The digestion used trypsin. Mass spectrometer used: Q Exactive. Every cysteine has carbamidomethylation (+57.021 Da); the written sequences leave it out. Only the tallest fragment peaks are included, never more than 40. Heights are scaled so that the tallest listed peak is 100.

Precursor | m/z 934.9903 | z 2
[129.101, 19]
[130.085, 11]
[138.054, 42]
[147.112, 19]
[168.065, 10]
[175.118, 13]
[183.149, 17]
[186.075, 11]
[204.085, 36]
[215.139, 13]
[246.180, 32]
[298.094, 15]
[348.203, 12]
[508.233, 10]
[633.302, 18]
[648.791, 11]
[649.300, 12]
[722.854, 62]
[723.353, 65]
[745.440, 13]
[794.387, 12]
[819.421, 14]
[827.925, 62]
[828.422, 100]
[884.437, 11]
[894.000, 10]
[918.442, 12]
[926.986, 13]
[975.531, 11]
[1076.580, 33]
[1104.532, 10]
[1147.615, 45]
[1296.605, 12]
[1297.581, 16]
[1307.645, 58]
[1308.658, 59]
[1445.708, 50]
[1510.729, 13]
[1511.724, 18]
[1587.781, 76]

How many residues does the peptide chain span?
17 amino acid residues.

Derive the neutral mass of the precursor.
Using (m/z − 1.00728) × 2, the mass is 1867.966 Da.

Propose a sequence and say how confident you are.
LTPLHCATTEGTVEIVK
Chance of being right: 0.99

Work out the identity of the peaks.
y1 = 147.112; y2 = 246.180; y7 = 745.440; y9 = 975.531; y10 = 1076.580; y11 = 1147.615; y12 = 1307.645; y13++ = 722.854; y15++ = 827.925; b2 = 215.139; b14 = 1510.729; y1-H2O = 129.101; y1-NH3 = 130.085; internal PLH = 348.203; internal PLHC = 508.233; y13++ isotope = 723.353; y15++ isotope = 828.422; y12 isotope = 1308.658; b14 isotope = 1511.724

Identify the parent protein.
TRPA1 (MEDL_34026, A0A8S3SII9), residues 340 to 356.

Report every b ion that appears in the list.
b2 and b14.

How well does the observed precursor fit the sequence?
The mass error is -2.8 ppm, as the calculated m/z is 934.9930.